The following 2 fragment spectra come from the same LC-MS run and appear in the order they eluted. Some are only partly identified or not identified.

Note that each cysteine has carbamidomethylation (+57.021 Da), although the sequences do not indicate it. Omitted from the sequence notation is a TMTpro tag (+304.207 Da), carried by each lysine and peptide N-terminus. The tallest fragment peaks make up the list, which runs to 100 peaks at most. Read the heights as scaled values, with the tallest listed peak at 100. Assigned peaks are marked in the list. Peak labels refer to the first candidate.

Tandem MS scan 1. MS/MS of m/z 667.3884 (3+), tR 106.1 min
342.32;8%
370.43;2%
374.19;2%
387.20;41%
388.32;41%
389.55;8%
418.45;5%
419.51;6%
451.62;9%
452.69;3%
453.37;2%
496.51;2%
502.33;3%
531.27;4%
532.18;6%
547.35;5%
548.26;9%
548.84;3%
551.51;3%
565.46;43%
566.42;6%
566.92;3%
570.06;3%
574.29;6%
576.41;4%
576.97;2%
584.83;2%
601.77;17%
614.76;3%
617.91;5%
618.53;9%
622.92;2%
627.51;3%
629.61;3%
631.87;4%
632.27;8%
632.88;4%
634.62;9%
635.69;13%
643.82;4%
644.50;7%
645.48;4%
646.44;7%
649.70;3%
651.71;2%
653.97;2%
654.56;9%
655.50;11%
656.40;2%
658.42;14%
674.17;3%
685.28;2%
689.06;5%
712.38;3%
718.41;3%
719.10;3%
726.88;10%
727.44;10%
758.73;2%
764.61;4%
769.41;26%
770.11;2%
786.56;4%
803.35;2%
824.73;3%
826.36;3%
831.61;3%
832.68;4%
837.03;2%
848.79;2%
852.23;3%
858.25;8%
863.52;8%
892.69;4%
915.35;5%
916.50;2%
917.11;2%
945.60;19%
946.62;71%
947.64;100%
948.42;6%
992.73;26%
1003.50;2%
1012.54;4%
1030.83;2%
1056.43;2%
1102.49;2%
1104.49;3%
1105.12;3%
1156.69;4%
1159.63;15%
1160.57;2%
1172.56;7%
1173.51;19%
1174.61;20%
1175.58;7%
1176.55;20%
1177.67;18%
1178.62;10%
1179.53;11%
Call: no peptide assigned
Measured neutral mass: 1999.143 Da

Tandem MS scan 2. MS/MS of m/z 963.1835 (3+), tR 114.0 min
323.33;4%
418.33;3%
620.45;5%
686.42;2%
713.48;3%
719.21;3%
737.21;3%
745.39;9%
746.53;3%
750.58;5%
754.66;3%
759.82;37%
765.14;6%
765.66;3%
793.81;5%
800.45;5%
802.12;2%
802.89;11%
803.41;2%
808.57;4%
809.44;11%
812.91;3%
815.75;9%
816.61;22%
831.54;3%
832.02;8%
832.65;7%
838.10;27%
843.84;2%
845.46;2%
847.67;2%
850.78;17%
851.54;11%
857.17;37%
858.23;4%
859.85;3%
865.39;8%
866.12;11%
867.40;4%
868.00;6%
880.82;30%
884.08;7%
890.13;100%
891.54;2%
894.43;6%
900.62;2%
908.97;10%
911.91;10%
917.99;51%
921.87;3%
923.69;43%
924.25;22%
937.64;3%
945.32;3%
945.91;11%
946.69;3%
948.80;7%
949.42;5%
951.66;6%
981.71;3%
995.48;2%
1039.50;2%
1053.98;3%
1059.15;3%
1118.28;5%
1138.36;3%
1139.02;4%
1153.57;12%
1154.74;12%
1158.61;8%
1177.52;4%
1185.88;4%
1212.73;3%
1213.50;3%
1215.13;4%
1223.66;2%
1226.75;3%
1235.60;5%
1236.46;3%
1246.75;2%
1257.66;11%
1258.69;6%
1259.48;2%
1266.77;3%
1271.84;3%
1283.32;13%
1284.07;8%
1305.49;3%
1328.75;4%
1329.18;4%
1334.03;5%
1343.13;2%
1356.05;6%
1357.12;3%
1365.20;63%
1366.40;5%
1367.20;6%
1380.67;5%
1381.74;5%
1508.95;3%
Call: not identified
Measured neutral mass: 2886.529 Da

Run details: Biological source: Mus musculus. Conditions of this sample: material: retina; mixed conditions: nine mouse strains at 4, 12 and 18 months, both sexes, plus pooled carrier channel. The digestion used trypsin. Mass spectrometer: Orbitrap Eclipse. Fragmentation method: CID. Fragment masses are of low resolution, good to about 0.5 m/z.